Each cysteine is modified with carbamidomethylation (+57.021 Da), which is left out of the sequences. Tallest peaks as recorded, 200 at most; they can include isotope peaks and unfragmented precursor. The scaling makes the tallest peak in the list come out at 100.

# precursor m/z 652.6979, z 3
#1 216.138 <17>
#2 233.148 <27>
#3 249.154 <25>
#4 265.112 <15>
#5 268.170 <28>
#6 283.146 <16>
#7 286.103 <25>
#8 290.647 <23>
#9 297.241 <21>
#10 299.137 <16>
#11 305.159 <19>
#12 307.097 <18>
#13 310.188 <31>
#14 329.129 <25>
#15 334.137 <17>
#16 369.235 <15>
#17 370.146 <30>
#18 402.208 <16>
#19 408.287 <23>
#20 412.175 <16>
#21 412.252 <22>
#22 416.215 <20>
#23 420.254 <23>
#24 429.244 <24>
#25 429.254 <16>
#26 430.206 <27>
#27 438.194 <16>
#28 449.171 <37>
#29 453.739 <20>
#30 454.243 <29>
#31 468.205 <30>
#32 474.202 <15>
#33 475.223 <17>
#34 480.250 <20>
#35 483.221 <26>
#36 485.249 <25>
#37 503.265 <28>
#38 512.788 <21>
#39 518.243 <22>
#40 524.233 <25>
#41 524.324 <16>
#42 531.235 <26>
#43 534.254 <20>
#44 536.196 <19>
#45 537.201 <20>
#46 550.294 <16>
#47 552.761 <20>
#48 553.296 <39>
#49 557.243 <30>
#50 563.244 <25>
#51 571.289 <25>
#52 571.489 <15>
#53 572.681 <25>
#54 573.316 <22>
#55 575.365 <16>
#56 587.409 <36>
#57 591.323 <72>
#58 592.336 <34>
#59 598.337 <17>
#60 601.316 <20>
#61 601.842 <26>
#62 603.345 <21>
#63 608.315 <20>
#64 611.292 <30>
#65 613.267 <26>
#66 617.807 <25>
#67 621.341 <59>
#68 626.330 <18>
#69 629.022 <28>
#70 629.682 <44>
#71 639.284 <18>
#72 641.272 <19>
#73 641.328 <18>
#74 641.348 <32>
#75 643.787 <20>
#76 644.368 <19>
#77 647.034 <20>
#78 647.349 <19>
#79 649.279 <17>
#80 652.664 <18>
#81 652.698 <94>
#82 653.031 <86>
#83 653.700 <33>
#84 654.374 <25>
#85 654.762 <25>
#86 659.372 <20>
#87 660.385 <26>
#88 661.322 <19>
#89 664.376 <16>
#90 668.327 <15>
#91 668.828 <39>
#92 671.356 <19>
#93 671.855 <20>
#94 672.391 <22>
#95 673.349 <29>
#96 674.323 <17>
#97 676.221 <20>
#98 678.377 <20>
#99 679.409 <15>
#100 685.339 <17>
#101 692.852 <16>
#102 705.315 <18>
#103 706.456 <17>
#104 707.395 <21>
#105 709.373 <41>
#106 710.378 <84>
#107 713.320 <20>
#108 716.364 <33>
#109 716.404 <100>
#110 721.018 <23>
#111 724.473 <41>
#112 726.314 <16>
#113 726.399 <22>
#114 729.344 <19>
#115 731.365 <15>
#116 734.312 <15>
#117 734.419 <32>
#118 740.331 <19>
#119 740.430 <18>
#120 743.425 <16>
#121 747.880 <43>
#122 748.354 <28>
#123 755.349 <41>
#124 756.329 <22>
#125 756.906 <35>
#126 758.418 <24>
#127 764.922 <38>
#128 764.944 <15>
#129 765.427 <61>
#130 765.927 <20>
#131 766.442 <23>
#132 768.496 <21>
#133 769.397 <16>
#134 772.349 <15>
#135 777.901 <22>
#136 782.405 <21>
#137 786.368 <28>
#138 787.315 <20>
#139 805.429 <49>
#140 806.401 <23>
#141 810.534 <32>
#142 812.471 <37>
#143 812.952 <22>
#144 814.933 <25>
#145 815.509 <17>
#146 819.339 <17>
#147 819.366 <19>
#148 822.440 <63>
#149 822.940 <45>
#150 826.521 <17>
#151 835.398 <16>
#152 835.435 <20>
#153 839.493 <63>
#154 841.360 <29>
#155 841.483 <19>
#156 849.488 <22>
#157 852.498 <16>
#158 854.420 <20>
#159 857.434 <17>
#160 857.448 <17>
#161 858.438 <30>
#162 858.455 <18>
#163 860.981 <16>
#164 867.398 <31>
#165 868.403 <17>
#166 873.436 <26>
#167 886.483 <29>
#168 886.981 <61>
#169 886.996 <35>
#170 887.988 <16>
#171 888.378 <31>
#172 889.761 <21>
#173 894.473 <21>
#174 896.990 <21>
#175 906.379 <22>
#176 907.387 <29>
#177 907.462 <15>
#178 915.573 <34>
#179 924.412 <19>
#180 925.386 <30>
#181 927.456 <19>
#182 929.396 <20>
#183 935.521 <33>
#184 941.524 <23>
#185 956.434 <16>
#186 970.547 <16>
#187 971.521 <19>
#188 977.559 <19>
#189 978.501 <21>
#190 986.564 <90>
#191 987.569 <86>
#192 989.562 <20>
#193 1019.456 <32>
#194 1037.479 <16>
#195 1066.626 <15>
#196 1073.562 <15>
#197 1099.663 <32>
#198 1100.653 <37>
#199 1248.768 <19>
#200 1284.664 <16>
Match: ALKDPNAFLFDHLLTLK
Reliability: 99%
Also possible: none
Calculated mass: 1955.0880 Da | Precursor mass error: -8.3 ppm | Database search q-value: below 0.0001 | Protein's organism: Homo sapiens | Measured neutral mass: 1955.072 Da | Order taken from the database: L13-K17
Peak identities: y7^2 420.254, int. PNAF 430.206, b10-H2O^2 550.294, y5 587.409, y15^3 591.323, b6-H2O 621.341, y16^3 629.022, precursor-NH3^3 647.034, precursor^3 652.698, precursor^3 iso1 653.031, y11^2 659.372, b12^2 685.339, y6-H2O 706.456, y12-H2O^2 707.395, b7 710.378, y12^2 716.404, y6 724.473, y13^2 764.922, y13^2 iso1 765.427, y13^2 iso2 765.927, y14^2 822.440, y14^2 iso1 822.940, y7 839.493, b8 857.448, b8 iso1 858.455, y15^2 886.483, y15^2 iso1 886.981, b16-NH3^2 896.990, b9 970.547, y8 986.564, y8 iso1 987.569, y9 1099.663

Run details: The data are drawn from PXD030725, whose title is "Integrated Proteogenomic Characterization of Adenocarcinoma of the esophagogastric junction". The material is from Homo sapiens. The proteins had been digested by trypsin. Tandem mass spectra were obtained on autoflex.